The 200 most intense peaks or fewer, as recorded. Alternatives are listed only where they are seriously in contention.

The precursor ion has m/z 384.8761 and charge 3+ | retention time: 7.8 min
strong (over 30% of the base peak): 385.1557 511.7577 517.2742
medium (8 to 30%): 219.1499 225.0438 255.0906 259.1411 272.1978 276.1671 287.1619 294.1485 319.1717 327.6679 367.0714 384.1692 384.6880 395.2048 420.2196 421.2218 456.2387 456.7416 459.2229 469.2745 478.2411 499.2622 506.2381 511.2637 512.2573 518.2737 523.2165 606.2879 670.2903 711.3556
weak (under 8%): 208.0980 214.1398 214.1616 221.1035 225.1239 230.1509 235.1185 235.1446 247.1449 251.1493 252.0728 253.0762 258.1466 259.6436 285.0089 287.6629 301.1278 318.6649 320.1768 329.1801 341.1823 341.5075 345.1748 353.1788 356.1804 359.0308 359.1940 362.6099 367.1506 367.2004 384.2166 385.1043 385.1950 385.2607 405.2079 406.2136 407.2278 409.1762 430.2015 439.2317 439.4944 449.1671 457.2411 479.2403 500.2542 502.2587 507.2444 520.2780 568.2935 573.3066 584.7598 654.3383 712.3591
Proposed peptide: LQK[Lactyl]GHPTGSR, probability 0.90
Modifications: lactylation on K3
Elemental formula: C48H81N17O16
Precursor error: +1.5 ppm
Organism: Homo sapiens
Residues whose order the peaks leave open: G8-R10
Identified fragments:
225.12,b2-NH3
230.15,internal-K[Lactyl]G-CO
235.12,internal-HP
258.15,internal-K[Lactyl]G
259.14,y5++
259.64,y5++ isotope
318.66,y6-H2O++
319.17,y3
320.18,y3 isotope
327.67,y6++
329.18,internal-QK[Lactyl]
356.18,y7++
367.20,b6++
395.20,internal-K[Lactyl]GH
420.22,y4
421.22,y4 isotope
456.24,y8++
456.74,y8++ isotope
457.24,y8++ 2nd isotope
499.26,y5-H2O
500.25,y5-NH3
511.26,y9-H2O++
511.76,y9-NH3++
512.26,y9-NH3++ isotope
517.27,y5
518.27,y5 isotope
520.28,y9++
654.34,y6
711.36,y7
712.36,y7 isotope

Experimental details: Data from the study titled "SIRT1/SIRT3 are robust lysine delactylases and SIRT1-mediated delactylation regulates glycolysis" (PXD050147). Species sampled: Homo sapiens. HepG2 cell lysates were digested in solution with trypsin. Peptides were enriched with pan anti-Kla or pan anti-Kac antibody beads in NETN buffer, eluted with 0.1% TFA, and analysed label-free on a Q Exactive HF. Cleavage enzyme: trypsin. Fragmentation was carried out by HCD, with Q Exactive HF as the instrument.